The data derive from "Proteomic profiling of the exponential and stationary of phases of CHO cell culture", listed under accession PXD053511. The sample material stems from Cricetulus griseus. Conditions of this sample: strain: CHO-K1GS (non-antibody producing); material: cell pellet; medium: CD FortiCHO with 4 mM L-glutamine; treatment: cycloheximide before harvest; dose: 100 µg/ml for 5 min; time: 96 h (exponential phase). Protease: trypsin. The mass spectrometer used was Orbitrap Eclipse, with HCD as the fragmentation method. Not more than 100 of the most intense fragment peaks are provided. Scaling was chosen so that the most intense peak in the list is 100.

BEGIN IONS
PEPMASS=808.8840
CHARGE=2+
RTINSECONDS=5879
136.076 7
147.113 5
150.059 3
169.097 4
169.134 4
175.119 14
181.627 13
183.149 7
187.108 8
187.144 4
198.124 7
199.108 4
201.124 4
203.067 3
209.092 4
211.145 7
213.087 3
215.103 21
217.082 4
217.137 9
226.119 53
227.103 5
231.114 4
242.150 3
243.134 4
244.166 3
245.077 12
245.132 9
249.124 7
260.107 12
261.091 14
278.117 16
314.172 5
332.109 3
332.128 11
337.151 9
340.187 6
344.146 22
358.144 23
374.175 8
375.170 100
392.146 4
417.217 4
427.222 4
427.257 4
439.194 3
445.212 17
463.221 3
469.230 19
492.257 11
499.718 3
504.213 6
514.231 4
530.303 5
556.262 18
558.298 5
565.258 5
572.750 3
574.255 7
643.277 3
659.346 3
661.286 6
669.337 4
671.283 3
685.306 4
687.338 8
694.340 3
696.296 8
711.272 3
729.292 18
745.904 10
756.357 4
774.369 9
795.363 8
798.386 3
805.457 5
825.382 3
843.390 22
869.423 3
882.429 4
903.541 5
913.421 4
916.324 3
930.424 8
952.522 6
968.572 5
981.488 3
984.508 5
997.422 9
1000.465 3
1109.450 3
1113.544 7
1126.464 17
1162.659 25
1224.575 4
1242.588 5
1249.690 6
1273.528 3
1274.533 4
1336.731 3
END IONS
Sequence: LMEALESPLEEPQM
How sure: secure
PTMs: none
Elemental formula: C69H113N15O25S2
Theoretical neutral mass: 1615.7473 Da
Precursor error: +3.8 ppm
Taxon: Cricetulus griseus
Measured neutral mass: 1615.753 Da
Residues whose order the peaks leave open: L1-M2, P8-L9
Ions assigned: 150.059 (y1), 278.117 (y2), 375.170 (y3), 504.213 (y4), 843.390 (y7), 930.424 (y8), 245.132 (b2), 374.175 (b3), 445.212 (b4), 558.298 (b5), 687.338 (b6), 774.369 (b7), 984.508 (b9), 1113.544 (b10), 1242.588 (b11), 260.107 (y2-H2O), 261.091 (y2-NH3), 358.144 (y3-NH3), 825.382 (y7-H2O), 756.357 (b7-H2O), 1224.575 (b11-H2O), 217.137 (a2), 417.217 (a4), 530.303 (a5), 659.346 (a6), 314.172 (int(EAL)), 332.128 (int(MEA)), 340.187 (int(PLE)), 427.222 (int(LESP)), 469.230 (int(PLEE)), 694.340 (int(PLEEPQ))